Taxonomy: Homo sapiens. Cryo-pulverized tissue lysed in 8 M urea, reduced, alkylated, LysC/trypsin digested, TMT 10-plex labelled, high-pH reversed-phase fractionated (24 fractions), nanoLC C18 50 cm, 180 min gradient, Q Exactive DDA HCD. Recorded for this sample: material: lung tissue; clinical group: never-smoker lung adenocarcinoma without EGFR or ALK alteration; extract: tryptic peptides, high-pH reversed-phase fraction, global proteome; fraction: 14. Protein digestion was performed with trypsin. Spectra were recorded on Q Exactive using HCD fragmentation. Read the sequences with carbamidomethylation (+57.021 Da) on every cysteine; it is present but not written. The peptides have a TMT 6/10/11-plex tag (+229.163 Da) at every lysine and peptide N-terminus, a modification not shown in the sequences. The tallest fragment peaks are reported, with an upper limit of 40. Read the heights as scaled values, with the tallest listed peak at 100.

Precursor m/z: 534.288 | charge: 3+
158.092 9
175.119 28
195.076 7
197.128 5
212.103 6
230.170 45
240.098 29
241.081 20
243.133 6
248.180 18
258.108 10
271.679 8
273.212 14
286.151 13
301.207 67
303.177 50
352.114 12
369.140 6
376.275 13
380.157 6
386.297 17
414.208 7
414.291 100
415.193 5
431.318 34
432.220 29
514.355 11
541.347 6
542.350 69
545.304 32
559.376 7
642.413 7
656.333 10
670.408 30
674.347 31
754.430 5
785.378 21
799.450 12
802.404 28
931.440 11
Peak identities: 175.119 [y1], 303.177 [y2], 432.220 [y3], 545.304 [y4], 674.347 [y5], 802.404 [y6], 931.440 [y7], 301.207 [b1], 414.291 [b2], 542.350 [b3], 670.408 [b4], 799.450 [b5], 158.092 [y1-NH3], 286.151 [y2-NH3], 414.208 [y3-H2O], 415.193 [y3-NH3], 656.333 [y5-H2O], 785.378 [y6-NH3], 273.212 [a1], 386.297 [a2], 514.355 [a3], 642.413 [a4], 240.098 [internal-QE-H2O], 243.133 [internal-EI], 258.108 [internal-QE], 230.170 [whole tag]
Putative IDs:
- ALQQEQEIEQR (prob. 0.99)
Elemental formula: C64[13C]4H114N19[15N]O24
Theoretical neutral mass: 1599.8419 Da
Backbone bonds with an ion: 10 of 10
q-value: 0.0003
Neutral mass: 1599.842 Da
Residues whose order the peaks leave open: none